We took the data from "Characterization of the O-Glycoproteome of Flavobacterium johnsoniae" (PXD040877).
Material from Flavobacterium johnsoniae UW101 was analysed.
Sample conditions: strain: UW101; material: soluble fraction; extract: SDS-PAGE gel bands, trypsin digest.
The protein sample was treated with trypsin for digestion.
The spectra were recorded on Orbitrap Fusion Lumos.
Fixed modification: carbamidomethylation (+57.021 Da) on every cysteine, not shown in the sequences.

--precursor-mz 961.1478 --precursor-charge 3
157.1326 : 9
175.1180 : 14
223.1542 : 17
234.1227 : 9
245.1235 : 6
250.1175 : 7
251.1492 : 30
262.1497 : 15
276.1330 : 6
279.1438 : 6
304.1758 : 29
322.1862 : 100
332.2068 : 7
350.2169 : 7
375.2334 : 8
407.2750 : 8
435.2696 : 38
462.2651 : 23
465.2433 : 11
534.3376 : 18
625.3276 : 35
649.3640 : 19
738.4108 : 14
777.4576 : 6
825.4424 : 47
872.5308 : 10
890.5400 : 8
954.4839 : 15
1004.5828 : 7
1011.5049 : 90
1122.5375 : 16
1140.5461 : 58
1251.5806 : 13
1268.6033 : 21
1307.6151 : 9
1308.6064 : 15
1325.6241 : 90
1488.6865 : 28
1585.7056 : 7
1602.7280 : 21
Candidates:
1) AIHLVDKLNFQNYGQEGESIYSISR [secure, 99%]
Mods: none
Elemental formula: C128H197N35O41
Precursor mass error: -6.6 ppm
Share of listed intensity explained: 97%
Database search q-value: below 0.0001
Protein match: Kynurenine 3-monooxygenase (kmo, A5FMP6)
Location: 81-105
Measured neutral mass: 2880.422 Da
Ions assigned: {"157.1326": "a2+", "175.1180": "y1+", "223.1542": "internal-IH-CO", "245.1235": "y2-NH3+", "251.1492": "internal-IH", "262.1497": "y2+", "276.1330": "internal-FQ", "304.1758": "b3-H2O+", "322.1862": "b3+", "350.2169": "internal-HLV", "375.2334": "y3+", "407.2750": "a4+", "435.2696": "b4+", "462.2651": "y4+", "465.2433": "internal-HLVD", "534.3376": "b5+", "625.3276": "y5+", "649.3640": "b6+", "738.4108": "y6+", "777.4576": "b7+", "825.4424": "y7+", "872.5308": "b8-H2O+", "890.5400": "b8+", "954.4839": "y8+", "1004.5828": "b9+", "1011.5049": "y9+", "1122.5375": "y10-H2O+", "1140.5461": "y10+", "1251.5806": "y11-NH3+", "1268.6033": "y11+", "1307.6151": "y12-H2O+", "1308.6064": "y12-NH3+", "1325.6241": "y12+", "1488.6865": "y13+", "1585.7056": "y14-NH3+", "1602.7280": "y14+"}